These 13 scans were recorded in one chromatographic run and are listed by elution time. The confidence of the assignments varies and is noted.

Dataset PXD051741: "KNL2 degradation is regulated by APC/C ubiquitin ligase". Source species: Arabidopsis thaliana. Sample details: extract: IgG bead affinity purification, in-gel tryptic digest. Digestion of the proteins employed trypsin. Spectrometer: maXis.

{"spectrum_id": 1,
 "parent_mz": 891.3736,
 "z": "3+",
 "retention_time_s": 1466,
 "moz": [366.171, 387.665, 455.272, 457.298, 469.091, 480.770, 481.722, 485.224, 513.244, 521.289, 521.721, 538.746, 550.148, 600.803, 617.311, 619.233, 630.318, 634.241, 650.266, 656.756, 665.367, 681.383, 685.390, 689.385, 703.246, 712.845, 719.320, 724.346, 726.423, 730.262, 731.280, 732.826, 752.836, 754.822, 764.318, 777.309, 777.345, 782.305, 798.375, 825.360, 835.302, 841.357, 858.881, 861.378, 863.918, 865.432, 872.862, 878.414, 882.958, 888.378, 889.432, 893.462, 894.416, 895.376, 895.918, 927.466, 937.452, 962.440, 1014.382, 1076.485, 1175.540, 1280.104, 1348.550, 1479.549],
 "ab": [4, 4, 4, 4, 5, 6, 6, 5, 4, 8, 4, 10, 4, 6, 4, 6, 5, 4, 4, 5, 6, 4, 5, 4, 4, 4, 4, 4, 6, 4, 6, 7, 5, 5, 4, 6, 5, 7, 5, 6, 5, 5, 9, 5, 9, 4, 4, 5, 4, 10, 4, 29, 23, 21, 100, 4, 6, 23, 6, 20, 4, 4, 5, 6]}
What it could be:
- MTDAEASAN(deam)GSGESSTVNPQEGTSSEK, 0.60
Peak annotations: {"481.722": "y9(2+)", "538.746": "y10(2+)", "619.233": "b6", "719.320": "y7-H2O", "777.309": "b8", "962.440": "y9", "1076.485": "y10", "1175.540": "y11", "1479.549": "b16-H2O"}

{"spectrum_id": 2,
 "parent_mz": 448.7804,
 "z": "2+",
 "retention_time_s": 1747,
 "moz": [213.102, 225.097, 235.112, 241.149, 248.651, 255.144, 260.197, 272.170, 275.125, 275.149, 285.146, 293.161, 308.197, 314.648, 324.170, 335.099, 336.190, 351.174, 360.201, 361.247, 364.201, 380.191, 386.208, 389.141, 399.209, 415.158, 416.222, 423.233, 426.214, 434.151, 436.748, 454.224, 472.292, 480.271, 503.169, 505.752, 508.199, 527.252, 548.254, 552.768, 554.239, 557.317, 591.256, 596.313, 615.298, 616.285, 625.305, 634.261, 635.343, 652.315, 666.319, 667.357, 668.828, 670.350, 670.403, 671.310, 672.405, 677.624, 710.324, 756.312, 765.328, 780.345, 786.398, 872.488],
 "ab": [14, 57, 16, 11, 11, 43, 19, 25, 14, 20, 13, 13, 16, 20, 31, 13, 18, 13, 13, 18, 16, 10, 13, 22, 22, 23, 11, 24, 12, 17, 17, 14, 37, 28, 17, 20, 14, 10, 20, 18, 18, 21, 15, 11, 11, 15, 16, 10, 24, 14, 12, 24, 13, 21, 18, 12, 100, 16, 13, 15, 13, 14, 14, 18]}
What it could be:
- SHVVITLK, 0.50
Peak annotations: {"225.097": "b2", "260.197": "y2", "324.170": "b3", "361.247": "y3", "423.233": "b4"}

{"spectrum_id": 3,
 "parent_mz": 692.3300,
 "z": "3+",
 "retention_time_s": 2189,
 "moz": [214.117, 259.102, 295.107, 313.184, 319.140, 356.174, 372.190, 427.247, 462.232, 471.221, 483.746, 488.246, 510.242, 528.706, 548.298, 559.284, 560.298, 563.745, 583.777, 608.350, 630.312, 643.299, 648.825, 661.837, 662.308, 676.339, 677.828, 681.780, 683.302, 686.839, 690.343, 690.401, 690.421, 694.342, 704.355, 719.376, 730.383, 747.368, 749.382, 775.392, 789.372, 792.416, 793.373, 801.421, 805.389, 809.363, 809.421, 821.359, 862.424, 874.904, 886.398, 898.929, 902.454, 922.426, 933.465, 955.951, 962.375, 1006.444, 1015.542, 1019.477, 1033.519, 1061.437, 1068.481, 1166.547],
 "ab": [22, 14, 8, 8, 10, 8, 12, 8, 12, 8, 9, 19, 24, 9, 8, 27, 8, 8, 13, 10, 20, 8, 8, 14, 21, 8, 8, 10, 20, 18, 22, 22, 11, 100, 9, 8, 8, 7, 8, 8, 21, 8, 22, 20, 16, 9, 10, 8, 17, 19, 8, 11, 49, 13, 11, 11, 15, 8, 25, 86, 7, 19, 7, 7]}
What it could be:
- YNANDVHQDVLGC(cam)VVENK with an M+1 precursor, 0.60
Peak annotations: {"372.190": "y3-H2O", "690.343": "y12-H2O(2+)", "805.389": "y7", "898.929": "y16(2+)", "955.951": "y17(2+)"}

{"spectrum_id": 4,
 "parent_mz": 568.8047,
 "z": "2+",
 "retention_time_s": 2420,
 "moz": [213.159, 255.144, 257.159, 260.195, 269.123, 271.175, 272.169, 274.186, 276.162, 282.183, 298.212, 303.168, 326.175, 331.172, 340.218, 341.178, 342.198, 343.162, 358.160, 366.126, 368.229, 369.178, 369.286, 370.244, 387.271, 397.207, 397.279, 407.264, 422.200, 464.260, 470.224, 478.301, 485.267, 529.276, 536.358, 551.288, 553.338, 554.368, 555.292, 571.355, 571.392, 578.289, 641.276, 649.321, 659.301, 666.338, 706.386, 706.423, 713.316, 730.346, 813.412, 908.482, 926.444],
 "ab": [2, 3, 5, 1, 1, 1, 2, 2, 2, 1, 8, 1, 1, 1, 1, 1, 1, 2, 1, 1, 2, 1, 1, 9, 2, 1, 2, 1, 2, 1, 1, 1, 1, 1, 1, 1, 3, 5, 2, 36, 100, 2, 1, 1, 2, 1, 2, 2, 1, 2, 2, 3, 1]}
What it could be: not identified

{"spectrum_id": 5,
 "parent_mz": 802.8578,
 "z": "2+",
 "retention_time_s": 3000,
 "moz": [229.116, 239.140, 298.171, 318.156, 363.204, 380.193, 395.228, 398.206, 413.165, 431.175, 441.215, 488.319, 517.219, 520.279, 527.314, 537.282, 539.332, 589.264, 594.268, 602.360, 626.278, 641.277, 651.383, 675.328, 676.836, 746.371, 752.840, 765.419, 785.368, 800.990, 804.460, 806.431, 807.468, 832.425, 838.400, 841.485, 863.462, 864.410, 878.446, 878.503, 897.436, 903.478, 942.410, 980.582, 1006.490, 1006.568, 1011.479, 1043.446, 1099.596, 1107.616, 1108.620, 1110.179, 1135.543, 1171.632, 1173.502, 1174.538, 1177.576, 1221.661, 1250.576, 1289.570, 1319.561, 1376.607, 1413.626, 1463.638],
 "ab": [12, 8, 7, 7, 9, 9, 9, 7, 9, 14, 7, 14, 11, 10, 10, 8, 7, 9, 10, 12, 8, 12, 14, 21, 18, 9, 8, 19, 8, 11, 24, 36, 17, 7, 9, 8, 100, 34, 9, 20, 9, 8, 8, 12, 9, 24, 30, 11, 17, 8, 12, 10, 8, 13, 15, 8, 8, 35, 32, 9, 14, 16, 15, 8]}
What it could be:
- (ac)-VSSDYFSQEEMLK, 0.85
Modifications: acetylation on the N-terminus
Peak annotations: {"229.116": "b2", "380.193": "y6-H2O(2+)", "413.165": "b4-H2O", "431.175": "b4", "520.279": "y4", "864.410": "y7", "1011.479": "y8", "1174.538": "y9", "1289.570": "y10", "1376.607": "y11", "1463.638": "y12"}

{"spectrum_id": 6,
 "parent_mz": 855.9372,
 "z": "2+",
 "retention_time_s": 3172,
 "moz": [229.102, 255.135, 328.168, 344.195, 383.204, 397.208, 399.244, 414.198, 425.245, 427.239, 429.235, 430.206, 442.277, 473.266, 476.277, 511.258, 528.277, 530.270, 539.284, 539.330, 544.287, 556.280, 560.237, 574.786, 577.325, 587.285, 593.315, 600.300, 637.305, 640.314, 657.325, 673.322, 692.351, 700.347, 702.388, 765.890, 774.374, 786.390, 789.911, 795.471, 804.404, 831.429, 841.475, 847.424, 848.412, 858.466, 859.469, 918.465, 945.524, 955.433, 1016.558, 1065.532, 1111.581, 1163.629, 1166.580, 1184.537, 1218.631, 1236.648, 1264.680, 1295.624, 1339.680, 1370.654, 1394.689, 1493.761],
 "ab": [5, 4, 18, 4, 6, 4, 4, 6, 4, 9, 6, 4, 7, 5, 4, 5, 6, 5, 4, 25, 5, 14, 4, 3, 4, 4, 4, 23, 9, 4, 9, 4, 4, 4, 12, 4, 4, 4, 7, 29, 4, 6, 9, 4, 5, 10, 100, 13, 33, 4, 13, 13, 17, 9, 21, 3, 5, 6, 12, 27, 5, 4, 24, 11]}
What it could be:
- NKEDLPEELIFHIN, 0.75
Peak annotations: {"344.195": "a3", "383.204": "y3", "530.270": "y4", "600.300": "b5", "789.911": "b13(2+)", "847.424": "p-NH3(2+)", "955.433": "b8", "1111.581": "y9", "1339.680": "y11"}

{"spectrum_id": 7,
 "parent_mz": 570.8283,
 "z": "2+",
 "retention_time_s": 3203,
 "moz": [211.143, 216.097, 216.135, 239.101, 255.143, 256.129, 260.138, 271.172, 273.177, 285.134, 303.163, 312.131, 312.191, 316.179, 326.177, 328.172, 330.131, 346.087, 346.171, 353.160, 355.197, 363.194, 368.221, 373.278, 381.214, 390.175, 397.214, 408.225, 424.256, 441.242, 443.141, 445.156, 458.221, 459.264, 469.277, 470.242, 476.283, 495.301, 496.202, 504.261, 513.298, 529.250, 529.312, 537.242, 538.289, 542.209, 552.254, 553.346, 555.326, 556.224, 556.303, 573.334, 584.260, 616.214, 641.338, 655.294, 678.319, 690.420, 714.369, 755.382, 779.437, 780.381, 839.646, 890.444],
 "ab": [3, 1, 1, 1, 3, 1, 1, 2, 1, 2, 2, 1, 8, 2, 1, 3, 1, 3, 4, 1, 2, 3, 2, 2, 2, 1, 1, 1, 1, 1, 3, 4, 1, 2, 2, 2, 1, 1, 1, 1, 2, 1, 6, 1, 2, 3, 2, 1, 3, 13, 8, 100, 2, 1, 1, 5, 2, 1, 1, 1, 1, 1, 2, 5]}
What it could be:
- (+26)-IADDDVILIK, 0.40
Peak annotations: {"211.143": "b2", "326.177": "b3", "373.278": "y3", "556.224": "b5", "655.294": "b6"}

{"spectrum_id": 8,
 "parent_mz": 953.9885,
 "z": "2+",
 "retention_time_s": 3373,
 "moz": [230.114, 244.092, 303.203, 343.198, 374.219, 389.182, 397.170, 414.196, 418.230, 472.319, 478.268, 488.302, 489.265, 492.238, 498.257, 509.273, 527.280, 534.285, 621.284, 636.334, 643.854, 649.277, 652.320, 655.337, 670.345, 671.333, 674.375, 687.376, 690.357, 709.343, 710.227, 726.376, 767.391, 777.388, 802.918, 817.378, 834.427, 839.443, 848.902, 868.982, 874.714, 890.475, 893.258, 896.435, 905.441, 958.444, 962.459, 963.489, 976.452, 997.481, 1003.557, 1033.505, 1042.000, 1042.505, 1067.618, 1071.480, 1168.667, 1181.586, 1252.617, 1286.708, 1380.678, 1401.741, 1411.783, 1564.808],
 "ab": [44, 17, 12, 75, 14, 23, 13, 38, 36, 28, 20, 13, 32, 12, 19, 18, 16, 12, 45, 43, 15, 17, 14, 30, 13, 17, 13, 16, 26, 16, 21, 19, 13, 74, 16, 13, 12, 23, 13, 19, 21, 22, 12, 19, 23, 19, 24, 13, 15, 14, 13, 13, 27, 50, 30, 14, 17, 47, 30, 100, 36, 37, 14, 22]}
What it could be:
- TQIYDPSEM(ox)IQIIAIR, 0.30
Peak annotations: {"230.114": "b2", "343.198": "b3", "389.182": "internal-M(ox)IQ", "472.319": "y4", "621.284": "b5", "643.854": "y11(2+)", "839.443": "y14(2+)", "1286.708": "y11", "1401.741": "y12", "1564.808": "y13"}

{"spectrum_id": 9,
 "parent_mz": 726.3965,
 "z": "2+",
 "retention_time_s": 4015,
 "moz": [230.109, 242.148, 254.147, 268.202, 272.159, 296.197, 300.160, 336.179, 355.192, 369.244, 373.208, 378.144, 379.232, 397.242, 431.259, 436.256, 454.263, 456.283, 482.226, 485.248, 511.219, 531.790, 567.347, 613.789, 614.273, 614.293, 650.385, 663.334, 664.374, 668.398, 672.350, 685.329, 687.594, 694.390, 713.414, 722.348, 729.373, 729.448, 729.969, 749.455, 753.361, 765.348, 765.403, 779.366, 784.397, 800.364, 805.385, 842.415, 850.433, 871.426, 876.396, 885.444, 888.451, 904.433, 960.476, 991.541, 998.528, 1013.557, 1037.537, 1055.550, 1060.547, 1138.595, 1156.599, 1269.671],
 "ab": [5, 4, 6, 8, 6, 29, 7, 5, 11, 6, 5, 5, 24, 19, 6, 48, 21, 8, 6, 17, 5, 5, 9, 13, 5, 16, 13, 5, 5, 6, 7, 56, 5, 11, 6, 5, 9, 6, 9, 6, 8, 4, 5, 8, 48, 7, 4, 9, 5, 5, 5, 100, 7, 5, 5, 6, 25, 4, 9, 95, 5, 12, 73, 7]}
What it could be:
- (+26)-VGLTGLTVAEYFR, 0.90
Modifications: an acetaldehyde adduct on the N-terminus
Peak annotations: {"254.147": "internal-GLT-H2O", "268.202": "a3", "272.159": "internal-GLT", "296.197": "b3", "373.208": "internal-TGLT", "379.232": "b4-H2O", "397.242": "b4", "436.256": "b5-H2O", "454.263": "b5", "485.248": "y3", "511.219": "internal-AEYF", "567.347": "b6", "614.293": "y4", "650.385": "b7-H2O", "668.398": "b7", "685.329": "y5", "749.455": "b8-H2O", "784.397": "y6", "885.444": "y7", "998.528": "y8", "1037.537": "y9-H2O", "1055.550": "y9", "1138.595": "y10-H2O", "1156.599": "y10", "1269.671": "y11"}

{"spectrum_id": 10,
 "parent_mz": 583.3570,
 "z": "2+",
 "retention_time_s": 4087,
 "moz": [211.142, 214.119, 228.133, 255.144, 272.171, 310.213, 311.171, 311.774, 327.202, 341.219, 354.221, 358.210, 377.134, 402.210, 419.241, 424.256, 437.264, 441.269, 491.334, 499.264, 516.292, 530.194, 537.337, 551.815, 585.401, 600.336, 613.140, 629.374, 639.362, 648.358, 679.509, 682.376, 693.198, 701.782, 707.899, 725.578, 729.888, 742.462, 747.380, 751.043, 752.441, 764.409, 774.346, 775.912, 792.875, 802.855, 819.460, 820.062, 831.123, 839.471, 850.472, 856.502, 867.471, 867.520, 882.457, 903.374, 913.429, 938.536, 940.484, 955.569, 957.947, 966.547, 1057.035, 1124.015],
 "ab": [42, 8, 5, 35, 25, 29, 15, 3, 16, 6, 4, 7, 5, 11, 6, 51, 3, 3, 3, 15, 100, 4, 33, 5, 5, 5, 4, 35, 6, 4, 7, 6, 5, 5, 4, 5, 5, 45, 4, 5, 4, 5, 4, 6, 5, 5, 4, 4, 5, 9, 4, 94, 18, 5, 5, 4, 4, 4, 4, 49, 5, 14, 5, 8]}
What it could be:
- (+26)-LAVNLIPFPR, 0.90
Modifications: an acetaldehyde adduct on the N-terminus
Peak annotations: {"211.142": "b2", "214.119": "internal-VN", "228.133": "internal-NL", "255.144": "y2-NH3", "272.171": "y2", "310.213": "b3", "327.202": "internal-VNL", "341.219": "internal-NLI", "358.210": "internal-IPF", "402.210": "y3-NH3", "419.241": "y3", "424.256": "b4", "499.264": "y4-NH3", "516.292": "y4", "537.337": "b5", "629.374": "y5", "742.462": "y6", "839.471": "y7-NH3", "856.502": "y7", "938.536": "y8-NH3", "955.569": "y8"}

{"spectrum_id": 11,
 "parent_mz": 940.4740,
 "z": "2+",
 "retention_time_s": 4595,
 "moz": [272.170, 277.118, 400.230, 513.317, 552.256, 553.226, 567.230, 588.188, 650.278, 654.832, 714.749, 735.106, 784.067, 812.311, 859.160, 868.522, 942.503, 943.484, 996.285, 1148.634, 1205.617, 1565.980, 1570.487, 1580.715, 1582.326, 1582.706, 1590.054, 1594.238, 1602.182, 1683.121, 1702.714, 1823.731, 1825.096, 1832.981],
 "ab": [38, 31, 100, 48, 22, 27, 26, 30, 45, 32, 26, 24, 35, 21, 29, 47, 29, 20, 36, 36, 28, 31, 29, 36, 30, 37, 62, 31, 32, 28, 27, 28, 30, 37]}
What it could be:
- (ac)-SFFESGDLSELLIQPR, 0.35
Peak annotations: {"272.170": "y2", "277.118": "b2", "400.230": "y3", "513.317": "y4", "553.226": "b4", "812.311": "b7", "868.522": "y7"}

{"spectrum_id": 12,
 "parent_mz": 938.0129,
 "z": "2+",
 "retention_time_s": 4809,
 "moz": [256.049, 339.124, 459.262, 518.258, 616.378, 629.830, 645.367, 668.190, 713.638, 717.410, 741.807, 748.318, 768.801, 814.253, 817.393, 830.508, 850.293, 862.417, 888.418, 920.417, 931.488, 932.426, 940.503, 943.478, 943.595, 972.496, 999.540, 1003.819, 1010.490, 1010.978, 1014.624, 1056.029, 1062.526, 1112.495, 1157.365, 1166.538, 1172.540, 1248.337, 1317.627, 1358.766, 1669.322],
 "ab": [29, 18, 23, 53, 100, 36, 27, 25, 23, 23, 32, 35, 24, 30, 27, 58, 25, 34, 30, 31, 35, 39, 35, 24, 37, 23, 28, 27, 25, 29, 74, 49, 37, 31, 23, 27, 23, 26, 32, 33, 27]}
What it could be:
- (+26)-SQYLDDIAILTGATVIR, 0.40
Peak annotations: {"518.258": "b4", "616.378": "y6", "748.318": "b6", "830.508": "y8", "932.426": "b8", "943.595": "y9", "1014.624": "y10"}

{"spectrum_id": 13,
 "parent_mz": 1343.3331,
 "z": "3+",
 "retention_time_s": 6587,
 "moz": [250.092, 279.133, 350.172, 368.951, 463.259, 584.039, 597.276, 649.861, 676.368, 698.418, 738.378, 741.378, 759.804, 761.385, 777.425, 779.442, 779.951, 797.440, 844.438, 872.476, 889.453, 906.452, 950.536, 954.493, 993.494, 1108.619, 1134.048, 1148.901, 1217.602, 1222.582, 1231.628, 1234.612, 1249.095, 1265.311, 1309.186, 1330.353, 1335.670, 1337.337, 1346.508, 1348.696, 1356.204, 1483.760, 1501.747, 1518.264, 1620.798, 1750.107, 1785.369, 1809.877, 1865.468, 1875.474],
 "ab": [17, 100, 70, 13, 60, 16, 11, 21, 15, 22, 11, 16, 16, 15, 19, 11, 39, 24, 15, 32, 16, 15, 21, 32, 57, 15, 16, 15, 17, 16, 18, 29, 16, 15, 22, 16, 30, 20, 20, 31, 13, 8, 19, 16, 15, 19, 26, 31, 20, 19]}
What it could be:
- LDNLQQEIDFLTALYQAELSQMQTQISETNVILSM, 0.90
Modifications: none
Termini: one end was not made by the enzyme
Peak annotations: {"350.172": "y3", "463.259": "y4", "676.368": "y6", "777.425": "y7", "906.452": "y8", "954.493": "b8", "993.494": "y9", "1217.602": "y11-NH3", "1234.612": "y11", "1335.670": "y12", "1337.337": "p-H2O(3+)", "1483.760": "b13-H2O", "1501.747": "b13", "1809.877": "y16"}